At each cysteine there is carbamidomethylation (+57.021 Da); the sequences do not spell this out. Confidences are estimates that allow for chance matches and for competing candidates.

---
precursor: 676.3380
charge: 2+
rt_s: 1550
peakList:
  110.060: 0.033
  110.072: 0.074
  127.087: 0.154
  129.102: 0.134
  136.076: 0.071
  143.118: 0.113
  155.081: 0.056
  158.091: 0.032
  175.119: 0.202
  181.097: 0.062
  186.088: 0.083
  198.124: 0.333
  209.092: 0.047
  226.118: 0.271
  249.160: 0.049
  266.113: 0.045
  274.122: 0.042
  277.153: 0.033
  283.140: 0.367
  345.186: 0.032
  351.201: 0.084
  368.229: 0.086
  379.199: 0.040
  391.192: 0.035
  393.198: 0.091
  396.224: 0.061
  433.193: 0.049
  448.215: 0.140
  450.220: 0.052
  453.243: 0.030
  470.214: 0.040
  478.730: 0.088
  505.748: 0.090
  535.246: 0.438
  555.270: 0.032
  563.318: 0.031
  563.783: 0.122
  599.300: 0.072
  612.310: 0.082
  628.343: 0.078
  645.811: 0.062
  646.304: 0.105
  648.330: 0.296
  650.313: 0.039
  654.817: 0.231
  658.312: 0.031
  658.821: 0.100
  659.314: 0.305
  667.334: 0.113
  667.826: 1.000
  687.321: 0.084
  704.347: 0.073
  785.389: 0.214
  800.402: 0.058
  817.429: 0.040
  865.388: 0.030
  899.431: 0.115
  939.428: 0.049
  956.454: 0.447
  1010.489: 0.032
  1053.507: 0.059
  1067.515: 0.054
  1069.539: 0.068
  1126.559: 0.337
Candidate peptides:
1. (+26.02)-QAGLGNHLSGSER: 85%
PTMs: an acetaldehyde adduct on the N-terminus; Error: -1.9 ppm; Matched intensity: 73%; Backbone bonds with an ion: 11 of 12; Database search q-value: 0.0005; Protein match: Transforming growth factor-beta-induced protein ig-h3 (TGFBI, Q15582); Protein positions: 397-409; Organism: Homo sapiens; Observed mass: 1350.661 Da
Fragment matches: 175.119 (y1 +R), 391.192 (y3 +SE), 448.215 (y4 +G), 535.246 (y5 +S), 648.330 (y6 +L), 785.389 (y7 +H), 393.198 (y7²⁺), 899.431 (y8 +N), 450.220 (y8²⁺), 956.454 (y9 +G), 478.730 (y9²⁺), 1069.539 (y10 +L), 1126.559 (y11 +G), 563.783 (y11²⁺), 599.300 (y12²⁺ +A), 155.081 (b1 +(+26.02)-Q), 226.118 (b2 +A), 283.140 (b3 +G), 396.224 (b4 +L), 453.243 (b5 +G), 704.347 (b7 +NH), 817.429 (b8 +L), 158.091 (y1-NH3), 939.428 (y9-NH3), 470.214 (y9-NH3²⁺), 555.270 (y11-NH3²⁺), 209.092 (b2-NH3), 266.113 (b3-NH3), 379.199 (b4-NH3), 687.321 (b7-NH3), 800.402 (b8-NH3), 127.087 (a1), 198.124 (a2), 368.229 (a4), 667.334 (precursor-H2O²⁺), 667.826 (precursor-NH3²⁺), 110.072 (imm(H))

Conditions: Organism: Homo sapiens. The sample: strain: LN308 glioblastoma cell line; material: conditioned medium (secretome); medium: serum-free DMEM; extract: ethanol-precipitated proteins, tryptic digest. Cleavage enzyme: trypsin. The peptide ions were fragmented by HCD; the mass spectrometer was Q Exactive.